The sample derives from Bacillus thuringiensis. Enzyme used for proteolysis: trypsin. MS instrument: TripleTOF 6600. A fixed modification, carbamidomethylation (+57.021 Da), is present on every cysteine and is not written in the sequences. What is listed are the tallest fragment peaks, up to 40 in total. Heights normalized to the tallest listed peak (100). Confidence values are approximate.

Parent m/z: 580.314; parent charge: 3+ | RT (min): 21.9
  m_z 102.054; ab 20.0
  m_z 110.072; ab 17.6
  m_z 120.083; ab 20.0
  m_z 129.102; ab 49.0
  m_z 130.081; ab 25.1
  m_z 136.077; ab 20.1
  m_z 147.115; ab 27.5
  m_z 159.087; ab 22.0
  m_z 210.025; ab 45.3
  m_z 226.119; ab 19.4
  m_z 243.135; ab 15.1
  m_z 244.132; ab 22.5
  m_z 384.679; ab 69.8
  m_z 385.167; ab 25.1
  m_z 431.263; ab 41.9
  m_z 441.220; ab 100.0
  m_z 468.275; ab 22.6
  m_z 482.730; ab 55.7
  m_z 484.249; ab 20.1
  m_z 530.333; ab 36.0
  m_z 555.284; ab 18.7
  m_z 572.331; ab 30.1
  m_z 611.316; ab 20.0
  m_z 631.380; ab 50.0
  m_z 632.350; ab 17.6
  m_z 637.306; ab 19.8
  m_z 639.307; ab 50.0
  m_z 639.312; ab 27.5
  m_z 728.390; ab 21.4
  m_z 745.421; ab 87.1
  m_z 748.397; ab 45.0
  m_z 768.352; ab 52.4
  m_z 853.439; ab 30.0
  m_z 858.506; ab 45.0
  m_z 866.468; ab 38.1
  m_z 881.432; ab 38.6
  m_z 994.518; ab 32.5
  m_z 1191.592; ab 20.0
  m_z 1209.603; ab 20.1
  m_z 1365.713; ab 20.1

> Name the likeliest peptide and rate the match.
MDRVHELLNTVGLNK
Match confidence: very high, 99%

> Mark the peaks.
102.05 imm E; 110.07 imm H; 129.10 y1-H2O; 147.12 y1; 243.14 EL internal; 244.13 y2-NH3; 384.68 b6++; 385.17 b3-H2O; 431.26 y4; 441.22 b7++; 530.33 y5; 631.38 y6; 639.31 b5; 728.39 y7-NH3; 745.42 y7; 768.35 b6; 853.44 a7; 858.51 y8; 881.43 b7; 994.52 b8; 1191.59 b10-H2O; 1209.60 b10; 1365.71 b12

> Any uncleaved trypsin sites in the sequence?
Cleavage was missed after R3, for a total of 1.

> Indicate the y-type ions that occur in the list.
y1, y4, y5, y6, y7 and y8.

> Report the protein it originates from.
ABC transporter ATP-binding protein (COE48_11790, A0A9X6U0H4), residues 130 to 144 (other genes whose proteins hold it: 6).